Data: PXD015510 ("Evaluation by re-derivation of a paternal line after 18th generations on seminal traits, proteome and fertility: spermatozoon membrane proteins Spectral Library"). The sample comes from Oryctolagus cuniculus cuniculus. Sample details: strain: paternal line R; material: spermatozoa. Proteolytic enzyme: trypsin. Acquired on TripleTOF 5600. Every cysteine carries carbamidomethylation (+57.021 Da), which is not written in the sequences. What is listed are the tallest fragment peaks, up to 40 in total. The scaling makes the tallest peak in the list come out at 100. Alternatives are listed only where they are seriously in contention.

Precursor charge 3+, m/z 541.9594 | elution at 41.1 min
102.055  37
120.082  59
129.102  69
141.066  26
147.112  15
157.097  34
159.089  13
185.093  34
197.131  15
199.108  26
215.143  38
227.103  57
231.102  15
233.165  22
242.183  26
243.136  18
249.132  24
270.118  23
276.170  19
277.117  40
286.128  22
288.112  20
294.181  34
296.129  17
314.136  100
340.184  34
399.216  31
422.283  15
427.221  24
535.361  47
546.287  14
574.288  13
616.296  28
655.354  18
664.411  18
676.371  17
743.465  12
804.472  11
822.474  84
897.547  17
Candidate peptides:
1. SPEIFEVGTELKFK (0.99)
Elemental formula: C76H118N16O23
Theoretical neutral mass: 1622.8556 Da
Mass error: +0.5 ppm
Share of listed intensity explained: 67%
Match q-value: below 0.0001
Source protein: Zona pellucida sperm-binding protein 3 receptor (G1TPZ5)
Residues: 322-335
Protein's organism: Oryctolagus cuniculus
Assigned peaks:
  147.11 y1
  294.18 y2
  422.28 y3
  535.36 y4
  664.41 y5
  822.47 y7
  185.09 b2
  314.14 b3
  427.22 b4
  574.29 b5
  129.10 y1-H2O
  276.17 y2-H2O
  804.47 y7-H2O
  296.13 b3-H2O
  157.10 a2
  199.11 PE-CO internal
  227.10 PE internal
  243.14 EI internal
  277.12 FE internal
  616.30 PEIFE internal
  102.06 imm. E
  120.08 imm. F